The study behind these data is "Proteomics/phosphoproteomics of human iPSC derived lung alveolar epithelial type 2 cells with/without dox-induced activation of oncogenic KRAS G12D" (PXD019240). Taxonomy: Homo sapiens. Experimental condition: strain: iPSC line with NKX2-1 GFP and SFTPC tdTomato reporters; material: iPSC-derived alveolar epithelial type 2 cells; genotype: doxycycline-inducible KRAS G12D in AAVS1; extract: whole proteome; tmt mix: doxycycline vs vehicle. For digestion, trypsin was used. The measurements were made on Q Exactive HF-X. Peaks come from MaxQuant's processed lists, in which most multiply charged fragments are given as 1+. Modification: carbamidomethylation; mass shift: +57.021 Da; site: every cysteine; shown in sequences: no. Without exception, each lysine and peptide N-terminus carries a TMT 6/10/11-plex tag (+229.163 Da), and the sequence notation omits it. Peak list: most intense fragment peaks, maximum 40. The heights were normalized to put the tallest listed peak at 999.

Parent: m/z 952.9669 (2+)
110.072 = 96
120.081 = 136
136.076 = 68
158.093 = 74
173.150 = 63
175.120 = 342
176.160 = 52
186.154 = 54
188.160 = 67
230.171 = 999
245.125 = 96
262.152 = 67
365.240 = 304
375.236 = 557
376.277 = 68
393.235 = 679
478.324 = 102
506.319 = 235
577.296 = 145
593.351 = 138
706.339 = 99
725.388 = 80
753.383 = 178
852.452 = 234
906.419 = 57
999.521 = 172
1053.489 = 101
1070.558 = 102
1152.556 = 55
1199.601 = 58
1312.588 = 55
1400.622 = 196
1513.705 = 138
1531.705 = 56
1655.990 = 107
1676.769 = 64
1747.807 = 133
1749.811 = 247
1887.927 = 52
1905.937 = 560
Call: YISCVFAEESDLSR [99%]
Chemical formula: C80[13C]4H130N19[15N]O28S
Theoretical neutral mass: 1903.9189 Da
Precursor error: +0.2 ppm
Intensity explained: 72%
Bonds covered: 12 of 13
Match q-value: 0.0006
Protein match: General transcription factor 3C polypeptide 1 (GTF3C1, Q12789)
Fragment annotation:
175.120,y1
262.152,y2
375.236,y3
577.296,y5
706.339,y6
906.419,y8
1053.489,y9
1152.556,y10
1312.588,y11
393.235,b1
506.319,b2
593.351,b3
753.383,b4
852.452,b5
999.521,b6
1070.558,b7
1199.601,b8
158.093,y1-NH3
245.125,y2-NH3
365.240,a1
478.324,a2
725.388,a4
120.081,Imm-F
136.076,Imm-Y
230.171,intact tag